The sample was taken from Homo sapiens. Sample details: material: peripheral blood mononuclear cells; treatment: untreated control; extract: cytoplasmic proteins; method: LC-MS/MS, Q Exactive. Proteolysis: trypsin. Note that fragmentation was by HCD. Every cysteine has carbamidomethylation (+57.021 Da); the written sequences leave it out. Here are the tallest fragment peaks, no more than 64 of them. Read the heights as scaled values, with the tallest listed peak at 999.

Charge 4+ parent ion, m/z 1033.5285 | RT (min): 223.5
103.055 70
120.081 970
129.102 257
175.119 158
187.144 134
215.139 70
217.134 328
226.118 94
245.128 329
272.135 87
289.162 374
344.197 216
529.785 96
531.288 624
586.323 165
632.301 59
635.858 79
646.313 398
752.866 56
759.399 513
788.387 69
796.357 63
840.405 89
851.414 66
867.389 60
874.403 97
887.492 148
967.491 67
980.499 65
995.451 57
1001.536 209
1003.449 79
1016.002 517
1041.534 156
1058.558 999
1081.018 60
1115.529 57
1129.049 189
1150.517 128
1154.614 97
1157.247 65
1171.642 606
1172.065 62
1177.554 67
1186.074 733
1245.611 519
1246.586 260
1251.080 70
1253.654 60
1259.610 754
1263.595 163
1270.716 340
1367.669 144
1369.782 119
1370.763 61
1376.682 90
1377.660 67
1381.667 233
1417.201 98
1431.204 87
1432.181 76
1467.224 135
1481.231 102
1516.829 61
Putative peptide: TLDSWRDEFLIQASPRDPENFPFVVLGNKIDLENR
P(correct): 99%
Modified residues: none | Precursor error: -0.3 ppm | Share of listed intensity explained: 82% | Backbone bonds with an ion: 24 of 34 | Protein match: Ras-related protein Rab-7a (RAB7A, P51149) | Precursor neutral mass: 4130.085 Da | Stretches of unproven order: T1-L2, D3-D7, S14-D17, P18-E19, L32-E33
Matched peaks:
103.055 70 none
120.081 970 immonium F
129.102 257 none
175.119 158 y1
187.144 134 a2
215.139 70 b2
217.134 328 int(FP-CO)
226.118 94 none
245.128 329 int(FP)
272.135 87 y2-NH3
289.162 374 y2
344.197 216 int(PFV)
529.785 96 y9²⁺
531.288 624 y4
586.323 165 y10²⁺
632.301 59 b10²⁺
635.858 79 y11²⁺
646.313 398 y5
752.866 56 b12²⁺
759.399 513 y6
788.387 69 b13²⁺
796.357 63 none
840.405 89 none
851.414 66 none
867.389 60 none
874.403 97 b7
887.492 148 y7
967.491 67 none
980.499 65 none
995.451 57 none
1001.536 209 y8
1003.449 79 b8
1016.002 517 b17²⁺
1041.534 156 y9-NH3
1058.558 999 y9
1081.018 60 none
1115.529 57 none
1129.049 189 b19²⁺
1150.517 128 b9
1154.614 97 y10-NH3
1157.247 65 none
1171.642 606 y10
1172.065 62 none
1177.554 67 b20-NH3²⁺
1186.074 733 b20²⁺
1245.611 519 none
1246.586 260 b10-NH3
1251.080 70 b21-NH3²⁺
1253.654 60 none
1259.610 754 b21²⁺
1263.595 163 b10
1270.716 340 y11
1367.669 144 none
1369.782 119 y12
1370.763 61 none
1376.682 90 b11
1377.660 67 none
1381.667 233 b23²⁺
1417.201 98 none
1431.204 87 b24²⁺
1432.181 76 none
1467.224 135 none
1481.231 102 none
1516.829 61 y13